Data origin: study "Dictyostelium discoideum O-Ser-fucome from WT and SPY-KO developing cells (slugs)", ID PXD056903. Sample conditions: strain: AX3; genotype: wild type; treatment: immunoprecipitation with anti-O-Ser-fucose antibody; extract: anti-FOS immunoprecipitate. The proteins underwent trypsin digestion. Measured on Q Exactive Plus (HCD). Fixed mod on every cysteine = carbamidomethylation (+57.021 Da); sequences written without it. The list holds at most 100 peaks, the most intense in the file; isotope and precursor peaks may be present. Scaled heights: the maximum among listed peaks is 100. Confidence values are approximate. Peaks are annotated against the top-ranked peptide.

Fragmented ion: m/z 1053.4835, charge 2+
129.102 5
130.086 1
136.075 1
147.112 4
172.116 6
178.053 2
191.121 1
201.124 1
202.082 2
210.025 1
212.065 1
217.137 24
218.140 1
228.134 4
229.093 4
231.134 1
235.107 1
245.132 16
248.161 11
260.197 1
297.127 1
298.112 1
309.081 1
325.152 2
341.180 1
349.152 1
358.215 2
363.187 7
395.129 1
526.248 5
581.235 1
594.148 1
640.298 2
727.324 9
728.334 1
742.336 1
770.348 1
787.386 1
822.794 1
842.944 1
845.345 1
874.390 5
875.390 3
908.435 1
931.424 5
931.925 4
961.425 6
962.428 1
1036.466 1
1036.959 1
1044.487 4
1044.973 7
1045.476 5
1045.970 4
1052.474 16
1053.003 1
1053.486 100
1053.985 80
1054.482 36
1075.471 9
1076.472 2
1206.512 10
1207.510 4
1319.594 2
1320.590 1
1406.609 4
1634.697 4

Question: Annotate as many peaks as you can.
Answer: 147.11 is y_1; 248.16 is y_2; 363.19 is y_3; 526.25 is y_4; 640.30 is y_5; 727.32 is y_6; 874.39 is y_7; 961.43 is y_8; 1075.47 is y_9; 1206.51 is y_10; 1319.59 is y_11; 1406.61 is y_12; 1634.70 is y_14; 931.42 is y_16²⁺; 245.13 is b_2; 358.22 is b_3; 787.39 is b_7; 129.10 is y_1-H2O; 130.09 is y_1-NH3; 231.13 is y_2-NH3; 770.35 is b_7-NH3; 217.14 is a_2; 1044.49 is prec-H2O²⁺; 1044.97 is prec-NH3²⁺; 1053.49 is prec²⁺; 201.12 is int. SL; 202.08 is int. NS; 228.13 is int. IN; 229.09 is int. NN; 235.11 is int. SF; 349.15 is int. NSF; 136.08 is imm Y; 218.14 is a_2 M+1; 728.33 is y_6 M+1; 875.39 is y_7 M+1; 931.93 is y_16²⁺ M+1; 962.43 is y_8 M+1; 1045.48 is prec-NH3²⁺ M+1; 1045.97 is prec-NH3²⁺ M+2; 1053.99 is prec²⁺ M+1; 1054.48 is prec²⁺ M+2; 1076.47 is y_9 M+1; 1207.51 is y_10 M+1; 1320.59 is y_11 M+1

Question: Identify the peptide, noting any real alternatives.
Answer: MIINNNSLMNSFSNYDTK (99%)

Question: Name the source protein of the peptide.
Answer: Uncharacterized protein (DDB_G0279045, Q54XC5), residues 187 to 204.